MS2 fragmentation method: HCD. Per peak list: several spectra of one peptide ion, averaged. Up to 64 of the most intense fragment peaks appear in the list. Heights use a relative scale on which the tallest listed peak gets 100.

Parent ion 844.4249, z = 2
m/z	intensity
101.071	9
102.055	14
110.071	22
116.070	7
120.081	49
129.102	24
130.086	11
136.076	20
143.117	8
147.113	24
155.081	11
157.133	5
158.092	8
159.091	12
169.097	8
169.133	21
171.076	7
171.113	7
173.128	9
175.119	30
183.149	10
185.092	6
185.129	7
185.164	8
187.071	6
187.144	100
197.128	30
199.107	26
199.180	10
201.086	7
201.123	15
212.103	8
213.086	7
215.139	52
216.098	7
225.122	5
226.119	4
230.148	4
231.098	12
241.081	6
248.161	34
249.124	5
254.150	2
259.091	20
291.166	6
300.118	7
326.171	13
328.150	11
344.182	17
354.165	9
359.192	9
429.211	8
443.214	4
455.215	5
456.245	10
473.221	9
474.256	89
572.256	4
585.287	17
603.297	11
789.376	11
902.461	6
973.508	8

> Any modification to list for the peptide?
None.

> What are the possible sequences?
* TLEELEALWEPETK	99%

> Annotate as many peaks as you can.
147.113 y1, 248.161 y2, 474.256 y4, 603.297 y5, 789.376 y6, 902.461 y7, 215.139 b2, 344.182 b3, 473.221 b4, 129.102 y1-H2O, 130.086 y1-NH3, 230.148 y2-H2O, 359.192 y3-H2O, 456.245 y4-H2O, 585.287 y5-H2O, 197.128 b2-H2O, 326.171 b3-H2O, 455.215 b4-H2O, 187.144 a2, 157.133 AL-CO internal, 185.129 AL internal, 201.086 EA internal, 213.086 ET-H2O internal, 231.098 ET internal, 241.081 EE-H2O internal, 259.091 EE internal, 328.150 PET internal, 429.211 LWE internal, 443.214 ELEA internal, 102.055 imm E, 159.091 imm W

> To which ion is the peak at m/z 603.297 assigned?
Identity of m/z 603.297: y5 - the last 5 residues (EPETK), charge 1+.

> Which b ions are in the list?
b2, b3 and b4.